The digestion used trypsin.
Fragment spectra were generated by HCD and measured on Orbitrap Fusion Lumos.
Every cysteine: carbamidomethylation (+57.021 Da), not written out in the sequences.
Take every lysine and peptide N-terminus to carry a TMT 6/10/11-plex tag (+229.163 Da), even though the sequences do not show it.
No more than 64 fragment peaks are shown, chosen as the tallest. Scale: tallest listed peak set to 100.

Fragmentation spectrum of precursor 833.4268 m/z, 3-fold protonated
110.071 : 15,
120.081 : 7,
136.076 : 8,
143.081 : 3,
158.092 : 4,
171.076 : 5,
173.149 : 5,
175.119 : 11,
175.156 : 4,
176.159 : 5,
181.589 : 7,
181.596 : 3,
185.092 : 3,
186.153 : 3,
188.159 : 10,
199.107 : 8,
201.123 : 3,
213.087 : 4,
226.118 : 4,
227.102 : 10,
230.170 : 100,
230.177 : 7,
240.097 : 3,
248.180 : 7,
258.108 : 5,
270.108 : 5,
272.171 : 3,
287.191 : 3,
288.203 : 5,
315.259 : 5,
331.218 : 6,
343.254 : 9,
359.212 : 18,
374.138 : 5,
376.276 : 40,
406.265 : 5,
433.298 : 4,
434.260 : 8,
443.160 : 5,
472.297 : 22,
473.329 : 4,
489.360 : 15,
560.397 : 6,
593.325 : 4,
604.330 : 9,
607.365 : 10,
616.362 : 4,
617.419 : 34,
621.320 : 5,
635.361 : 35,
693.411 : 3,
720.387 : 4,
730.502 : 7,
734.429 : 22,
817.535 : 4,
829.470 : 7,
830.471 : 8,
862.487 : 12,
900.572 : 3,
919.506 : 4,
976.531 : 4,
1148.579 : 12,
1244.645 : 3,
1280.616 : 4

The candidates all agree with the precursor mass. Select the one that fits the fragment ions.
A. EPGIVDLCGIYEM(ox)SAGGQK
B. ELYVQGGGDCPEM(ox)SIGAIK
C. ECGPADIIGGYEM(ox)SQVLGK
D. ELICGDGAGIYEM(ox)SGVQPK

The peptide is ELYVQGGGDCPEM(ox)SIGAIK (B).

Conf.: 0.99
Interpreted peaks: [(230.170, "tag ion"), (376.276, "y1"), (635.361, "b3"), (617.419, "y4"), (472.297, "b2"), (734.429, "b4"), (359.212, "b1"), (489.360, "y2"), (862.487, "b5"), (1148.579, "b9"), (227.102, "int PE"), (607.365, "a3"), (136.076, "Y immonium"), (199.107, "int PE-CO"), (730.502, "y5"), (560.397, "y3"), (331.218, "a1"), (374.138, "int PEM(ox)"), (817.535, "y6"), (919.506, "b6"), (976.531, "b7"), (900.572, "y7-CH4SO"), (201.123, "int SI")]